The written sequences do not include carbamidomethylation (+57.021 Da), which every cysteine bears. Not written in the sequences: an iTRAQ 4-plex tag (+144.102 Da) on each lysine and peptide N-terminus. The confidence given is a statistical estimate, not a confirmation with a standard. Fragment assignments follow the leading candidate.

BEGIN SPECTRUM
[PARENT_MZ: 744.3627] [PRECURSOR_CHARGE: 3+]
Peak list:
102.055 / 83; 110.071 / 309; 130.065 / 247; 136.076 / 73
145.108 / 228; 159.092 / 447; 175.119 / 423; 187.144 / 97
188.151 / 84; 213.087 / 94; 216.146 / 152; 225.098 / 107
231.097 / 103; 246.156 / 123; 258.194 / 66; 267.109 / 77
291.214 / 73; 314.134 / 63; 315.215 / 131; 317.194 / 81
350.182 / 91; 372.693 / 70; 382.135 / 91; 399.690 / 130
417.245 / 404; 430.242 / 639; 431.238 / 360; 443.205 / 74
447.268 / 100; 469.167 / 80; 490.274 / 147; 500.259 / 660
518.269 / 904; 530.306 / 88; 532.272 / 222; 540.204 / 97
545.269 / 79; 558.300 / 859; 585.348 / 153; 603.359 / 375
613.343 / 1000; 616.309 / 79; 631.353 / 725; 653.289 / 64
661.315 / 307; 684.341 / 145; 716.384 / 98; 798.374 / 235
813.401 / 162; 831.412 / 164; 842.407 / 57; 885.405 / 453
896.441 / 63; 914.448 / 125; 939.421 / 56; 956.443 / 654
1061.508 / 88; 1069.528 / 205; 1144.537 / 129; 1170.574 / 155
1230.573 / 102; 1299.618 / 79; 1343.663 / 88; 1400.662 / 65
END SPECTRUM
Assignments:
558.300 b4
956.443 y8
430.242 b3
885.405 y7
159.092 imm W
175.119 y1
417.245 y3
110.071 imm H
661.315 y5
798.374 y6
145.108 cleaved tag
532.272 y4
1069.528 y9
831.412 b6
813.401 b6-H2O
1170.574 y10
216.146 b1
315.215 b2
399.690 y6++
1144.537 b9-H2O
914.448 b7-H2O
225.098 int(SH)
231.097 int(TE)
213.087 int(TE-H2O)
382.135 int(HED)
1061.508 b8
530.306 a4
188.151 a1
102.055 imm E
469.167 int(SHED)
1299.618 y11
267.109 int(HE)
443.205 y7++
1400.662 y12
939.421 y8-NH3
ID: AVDQWSTETIASHEDIER [0.99]
Chemical formula: C92[13C]3H147N26[15N]O35
Theoretical neutral mass: 2230.0624 Da
Matched intensity: 55%
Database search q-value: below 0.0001
From protein: Galectin-3-binding protein (Lgals3bp, Q07797)
Precursor neutral mass: 2230.066 Da

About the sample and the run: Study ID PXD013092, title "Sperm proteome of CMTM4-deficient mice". The analysed material came from Mus musculus. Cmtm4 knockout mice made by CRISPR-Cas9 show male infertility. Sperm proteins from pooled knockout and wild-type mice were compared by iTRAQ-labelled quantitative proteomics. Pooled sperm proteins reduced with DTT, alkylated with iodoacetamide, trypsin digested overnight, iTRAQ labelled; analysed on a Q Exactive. Recorded for this sample: material: sperm; itraq mix: Cmtm4 knockout and wild type. For digestion, trypsin was used. Recorded on Q Exactive.